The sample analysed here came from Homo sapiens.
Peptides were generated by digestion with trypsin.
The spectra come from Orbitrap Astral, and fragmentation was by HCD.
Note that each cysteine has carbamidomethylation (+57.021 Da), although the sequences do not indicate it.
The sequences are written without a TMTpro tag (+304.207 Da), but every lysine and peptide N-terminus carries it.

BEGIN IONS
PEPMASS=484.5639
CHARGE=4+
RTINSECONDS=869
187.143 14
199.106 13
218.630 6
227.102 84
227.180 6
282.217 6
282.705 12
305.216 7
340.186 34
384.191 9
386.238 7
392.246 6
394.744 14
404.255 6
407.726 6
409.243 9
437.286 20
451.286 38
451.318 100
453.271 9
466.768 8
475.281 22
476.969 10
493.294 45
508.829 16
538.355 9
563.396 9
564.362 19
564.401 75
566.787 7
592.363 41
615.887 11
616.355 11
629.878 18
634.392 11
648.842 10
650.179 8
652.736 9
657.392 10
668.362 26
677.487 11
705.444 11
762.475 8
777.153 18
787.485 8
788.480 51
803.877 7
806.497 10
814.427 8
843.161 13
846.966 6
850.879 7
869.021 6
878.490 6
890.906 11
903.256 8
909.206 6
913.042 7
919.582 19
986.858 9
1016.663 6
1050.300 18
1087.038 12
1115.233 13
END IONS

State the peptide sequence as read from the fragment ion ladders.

The precursor at m/z 484.5639 with charge 4+ has a neutral mass of 1934.226 Da.

y ladder as read from the C-terminus, with water plus a proton (19.018) as the base:
y1 451.318: +432.300 = K(+304.21)
y2 564.401: +113.083 = L/I
y3 677.487: +113.086 = L/I
y(n) 1016.663: +339.176 = a gap that this step does not resolve
The gap from the last y ion to the whole peptide (MH+) is 918.57, which corresponds to a gap that this step does not resolve

Reading the b ions from the N-terminus, with a proton (1.007) as the start:
b1 392.246: +391.239 = S with the terminal +304.21
b2 493.294: +101.048 = T
b3 592.363: +99.069 = V
b4 705.444: +113.081 = L/I
b5 806.497: +101.053 = T
b6 919.582: +113.085 = L/I

These steps get as far as STVLTL(339.176 Da)LLK, leaving the gaps open. I and L are not distinguished.

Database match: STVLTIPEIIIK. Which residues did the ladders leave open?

- PEI: calculated 339.179, observed 339.176
Total: 1934.231 Da calculated, 1934.226 Da from the precursor.

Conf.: confident, 99%
Fragment matches:
- y1, 451.318
- y2, 564.401
- y2^2, 282.705
- y3, 677.487
- y6, 1016.663
- y6^2, 508.829
- b1, 392.246
- b2, 493.294
- b3, 592.363
- b4, 705.444
- b5, 806.497
- b6, 919.582
- b2-H2O, 475.281
- b5-H2O, 788.480
- a3, 564.362
- int(PE-CO), 199.106
- int(PE), 227.102
- int(IPE), 340.186
- int(IPEI), 453.271
- tag ion, 305.216